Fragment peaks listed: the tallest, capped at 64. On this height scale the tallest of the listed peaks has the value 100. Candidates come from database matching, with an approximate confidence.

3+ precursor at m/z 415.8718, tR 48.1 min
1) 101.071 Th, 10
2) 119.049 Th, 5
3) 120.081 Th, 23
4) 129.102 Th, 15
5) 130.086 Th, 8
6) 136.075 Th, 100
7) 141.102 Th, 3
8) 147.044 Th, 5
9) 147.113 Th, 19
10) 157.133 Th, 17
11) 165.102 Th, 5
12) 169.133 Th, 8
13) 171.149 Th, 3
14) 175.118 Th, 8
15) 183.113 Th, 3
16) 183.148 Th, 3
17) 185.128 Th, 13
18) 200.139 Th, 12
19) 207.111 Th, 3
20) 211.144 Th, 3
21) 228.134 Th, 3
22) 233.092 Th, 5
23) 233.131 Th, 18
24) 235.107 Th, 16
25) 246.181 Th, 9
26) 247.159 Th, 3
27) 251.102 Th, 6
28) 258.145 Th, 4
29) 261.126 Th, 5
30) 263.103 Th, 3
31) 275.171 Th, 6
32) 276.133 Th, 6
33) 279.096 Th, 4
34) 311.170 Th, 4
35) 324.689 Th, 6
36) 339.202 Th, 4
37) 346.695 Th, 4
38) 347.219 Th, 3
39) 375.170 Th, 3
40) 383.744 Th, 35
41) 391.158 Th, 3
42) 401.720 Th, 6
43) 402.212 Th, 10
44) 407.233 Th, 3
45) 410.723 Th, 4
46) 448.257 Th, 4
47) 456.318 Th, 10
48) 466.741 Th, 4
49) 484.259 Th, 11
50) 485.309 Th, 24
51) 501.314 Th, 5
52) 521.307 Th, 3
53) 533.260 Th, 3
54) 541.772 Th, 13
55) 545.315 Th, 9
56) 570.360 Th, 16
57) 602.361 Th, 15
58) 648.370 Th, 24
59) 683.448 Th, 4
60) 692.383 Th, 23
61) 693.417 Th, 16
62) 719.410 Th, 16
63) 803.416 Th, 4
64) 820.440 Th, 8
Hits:
1. YDFQFQNKR: 99%
Elemental formula: C57H80N16O16 | Error: -0.2 ppm | Cleavages seen: 6 of 8 | Measured neutral mass: 1244.594 Da
Ion assignments:
mz,ion
175.118,y1 +R
545.315,y4 +QNK
692.383,y5 +F
346.695,y5++
820.440,y6 +Q
410.723,y6++
484.259,y7++ +F
541.772,y8++ +D
279.096,b2 +YD
803.416,y6-NH3
402.212,y6-NH3++
533.260,y8-NH3++
251.102,a2
391.158,DFQ internal
101.071,Q immonium
120.081,F immonium
136.075,Y immonium
Apparently also in the isolation window: M(+15.99)INPIVK [z=2] - y1 147.113, y2 246.181, b2 261.126, b3 375.170, y4 456.318, y5 570.360, y6 683.448

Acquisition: The proteins underwent trypsin digestion. Spectra from Orbitrap Exploris 480, fragmentation method HCD.